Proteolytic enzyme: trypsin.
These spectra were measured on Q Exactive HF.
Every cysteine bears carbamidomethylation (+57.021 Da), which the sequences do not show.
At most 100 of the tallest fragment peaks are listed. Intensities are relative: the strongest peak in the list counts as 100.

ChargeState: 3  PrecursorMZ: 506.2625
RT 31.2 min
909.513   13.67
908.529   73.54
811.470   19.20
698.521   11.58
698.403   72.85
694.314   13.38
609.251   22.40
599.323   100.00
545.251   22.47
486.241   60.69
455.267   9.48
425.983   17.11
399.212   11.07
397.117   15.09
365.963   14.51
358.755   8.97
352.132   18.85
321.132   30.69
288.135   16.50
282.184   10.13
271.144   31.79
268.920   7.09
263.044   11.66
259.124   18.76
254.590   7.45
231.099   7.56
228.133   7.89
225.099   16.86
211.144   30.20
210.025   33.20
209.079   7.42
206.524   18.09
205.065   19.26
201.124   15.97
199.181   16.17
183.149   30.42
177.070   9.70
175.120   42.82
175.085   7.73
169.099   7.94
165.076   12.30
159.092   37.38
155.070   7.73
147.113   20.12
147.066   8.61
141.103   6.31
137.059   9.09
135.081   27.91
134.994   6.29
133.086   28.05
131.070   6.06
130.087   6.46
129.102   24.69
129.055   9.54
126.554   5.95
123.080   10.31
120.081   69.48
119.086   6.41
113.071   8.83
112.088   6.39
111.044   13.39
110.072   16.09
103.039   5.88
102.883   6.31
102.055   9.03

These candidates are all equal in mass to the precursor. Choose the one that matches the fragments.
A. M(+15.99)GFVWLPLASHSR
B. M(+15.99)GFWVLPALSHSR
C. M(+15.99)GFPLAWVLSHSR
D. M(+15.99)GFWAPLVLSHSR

Option D.

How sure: firm
Ions assigned:
y5: 599.323
y8: 908.529
y6: 698.403
Imm-F: 120.081
y4: 486.241
y1: 175.120
Imm-W: 159.092
internal PL-CO: 183.149
internal PL: 211.144
b5-CH4SO: 545.251
b5: 609.251
b2: 205.065
y7: 811.470
b3: 352.132
internal SH: 225.099
b3-CH4SO: 288.135
Imm-H: 110.072
internal LS: 201.124
y3: 399.212
internal APL: 282.184
a2: 177.070
internal AP: 169.099
Imm-R-NH3: 112.088
internal AP-CO: 141.103